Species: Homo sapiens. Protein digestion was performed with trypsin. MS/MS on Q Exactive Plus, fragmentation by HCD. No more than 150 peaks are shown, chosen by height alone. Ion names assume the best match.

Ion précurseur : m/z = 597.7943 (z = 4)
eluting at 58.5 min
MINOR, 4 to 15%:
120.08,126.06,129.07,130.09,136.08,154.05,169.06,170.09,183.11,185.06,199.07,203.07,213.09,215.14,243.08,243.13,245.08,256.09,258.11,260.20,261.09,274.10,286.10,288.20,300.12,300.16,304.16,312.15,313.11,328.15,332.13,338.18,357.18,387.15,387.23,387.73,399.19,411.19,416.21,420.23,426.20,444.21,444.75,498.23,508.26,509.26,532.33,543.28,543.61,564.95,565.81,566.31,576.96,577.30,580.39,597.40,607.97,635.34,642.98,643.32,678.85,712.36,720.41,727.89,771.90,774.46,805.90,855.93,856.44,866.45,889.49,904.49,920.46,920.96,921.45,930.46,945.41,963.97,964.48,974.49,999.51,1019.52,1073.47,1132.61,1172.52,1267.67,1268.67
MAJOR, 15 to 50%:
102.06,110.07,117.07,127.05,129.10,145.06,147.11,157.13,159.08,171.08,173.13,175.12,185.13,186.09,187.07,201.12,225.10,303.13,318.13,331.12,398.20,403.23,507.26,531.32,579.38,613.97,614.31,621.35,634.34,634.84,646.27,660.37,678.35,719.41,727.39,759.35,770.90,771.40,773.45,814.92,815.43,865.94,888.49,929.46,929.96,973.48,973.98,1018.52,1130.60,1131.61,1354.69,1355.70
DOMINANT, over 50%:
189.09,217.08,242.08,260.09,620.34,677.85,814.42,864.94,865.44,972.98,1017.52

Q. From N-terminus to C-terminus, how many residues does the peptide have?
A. A total of 22 residues.

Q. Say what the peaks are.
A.
102.06  imm E
110.07  imm H
117.07  a(2)
127.05  b(2)-H2O
145.06  b(2)
157.13  internal AL-CO
159.08  internal DA-CO
171.08  internal TS-H2O
173.13  internal LS-CO
175.12  y(1)
183.11  internal LS-H2O
185.06  internal SD-H2O
185.13  internal AL
187.07  internal DA
189.09  internal TS
199.07  internal SE-H2O
201.12  internal LS
203.07  internal SD
215.14  internal IE-CO
217.08  internal SE
225.10  internal SH
242.08  b(3)-H2O
243.08  b(3)-H2O 13C
243.13  internal IE
245.08  internal ED
256.09  internal SDA-H2O
260.09  b(3)
261.09  b(3) 13C
274.10  internal SDA
300.12  internal SET-H2O
300.16  internal DAL
303.13  a(4)
304.16  y(2)
313.11  b(4)-H2O
318.13  internal SET
331.12  b(4)
332.13  b(4) 13C
338.18  internal SHI
387.23  y(6)++
387.73  y(6)++ 13C
403.23  y(3)
416.21  a(5)
426.20  b(5)-H2O
444.21  b(5)
444.75  y(7)++
531.32  y(4)
532.33  y(4) 13C
543.28  y(14)+++
543.61  y(14)+++ 13C
565.81  y(9)++
566.31  y(9)++ 13C
576.96  y(15)+++
577.30  y(15)+++ 13C
634.34  y(10)++
634.84  y(10)++ 13C
635.34  y(10)++ 13C2
660.37  y(5)
677.85  y(11)++
678.35  y(11)++ 13C
678.85  y(11)++ 13C2
727.39  y(12)++
727.89  y(12)++ 13C
770.90  y(13)++
771.40  y(13)++ 13C
771.90  y(13)++ 13C2
773.45  y(6)
774.46  y(6) 13C
814.42  y(14)++
814.92  y(14)++ 13C
815.43  y(14)++ 13C2
855.93  y(15)-H2O++
856.44  y(15)-H2O++ 13C
864.94  y(15)++
865.44  y(15)++ 13C
865.94  y(15)++ 13C2
866.45  y(15)++ 13C3
920.46  y(16)-H2O++
920.96  y(16)-H2O++ 13C
921.45  y(16)-H2O++ 13C2
929.46  y(16)++
929.96  y(16)++ 13C
930.46  y(16)++ 13C2
963.97  y(17)-H2O++
964.48  y(17)-H2O++ 13C
972.98  y(17)++
973.48  y(17)++ 13C
973.98  y(17)++ 13C2
974.49  y(17)++ 13C3
999.51  y(8)-H2O
1017.52  y(8)
1018.52  y(8) 13C
1019.52  y(8) 13C2
1130.60  y(9)
1131.61  y(9) 13C
1132.61  y(9) 13C2
1267.67  y(10)
1268.67  y(10) 13C
1354.69  y(11)
1355.70  y(11) 13C

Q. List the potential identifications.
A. GSDALSETSSVSHIEDLEKVER
Match confidence: very strong, 99%
Probable second peptide in the scan: AKDDSELEGQVISC[+57.0215]LK, 3+, precursor 597.97. Ions: y(1) 147.11, y(2) 260.20, y(3) 420.23, y(4) 507.26, y(5) 620.34, b(6) 646.27, y(6) 719.41, b(7) 759.35, y(8) 904.49, b(9) 945.41, b(10) 1073.47